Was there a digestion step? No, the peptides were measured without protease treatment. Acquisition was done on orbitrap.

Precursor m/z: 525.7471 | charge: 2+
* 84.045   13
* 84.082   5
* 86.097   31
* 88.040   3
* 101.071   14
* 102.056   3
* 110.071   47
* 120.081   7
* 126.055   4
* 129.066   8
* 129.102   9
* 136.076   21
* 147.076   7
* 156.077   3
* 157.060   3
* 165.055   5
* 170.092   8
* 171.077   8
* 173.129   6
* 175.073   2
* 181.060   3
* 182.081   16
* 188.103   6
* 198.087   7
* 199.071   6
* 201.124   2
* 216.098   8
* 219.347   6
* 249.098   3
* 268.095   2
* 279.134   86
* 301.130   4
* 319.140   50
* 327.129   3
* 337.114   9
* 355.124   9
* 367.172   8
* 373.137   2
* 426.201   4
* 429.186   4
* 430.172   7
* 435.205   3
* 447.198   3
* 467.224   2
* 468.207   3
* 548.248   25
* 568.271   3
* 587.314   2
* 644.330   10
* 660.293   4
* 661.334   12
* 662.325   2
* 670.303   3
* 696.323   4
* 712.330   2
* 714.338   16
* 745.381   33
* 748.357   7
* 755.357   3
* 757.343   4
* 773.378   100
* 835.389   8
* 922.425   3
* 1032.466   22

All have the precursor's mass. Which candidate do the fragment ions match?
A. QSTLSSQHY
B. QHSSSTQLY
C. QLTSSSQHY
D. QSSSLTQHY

Result: D, QSSSLTQHY. Number of matched b and y ions: 7 for A, 3 for B, 5 for C and 10 for D.

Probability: 99%
Fragment ions: 84.045 imm. Q-NH3 | 86.097 imm. L/I | 101.071 a1 | 110.071 imm. H | 136.076 imm. Y | 147.076 internal-SS-CO | 157.060 internal-SS-H2O | 173.129 internal-SL-CO | 175.073 internal-SS | 182.081 y1 | 188.103 a2 | 198.087 b2-H2O | 199.071 b2-NH3 | 201.124 internal-SL | 216.098 b2 | 301.130 y2-H2O | 319.140 y2 | 367.172 internal-TQH | 373.137 b4-NH3 | 426.201 b8-H2O++ | 429.186 y3-H2O | 430.172 y3-NH3 | 435.205 b8++ | 447.198 y3 | 548.248 y4 | 661.334 y5 | 714.338 b7-H2O | 748.357 y6 | 835.389 y7 | 922.425 y8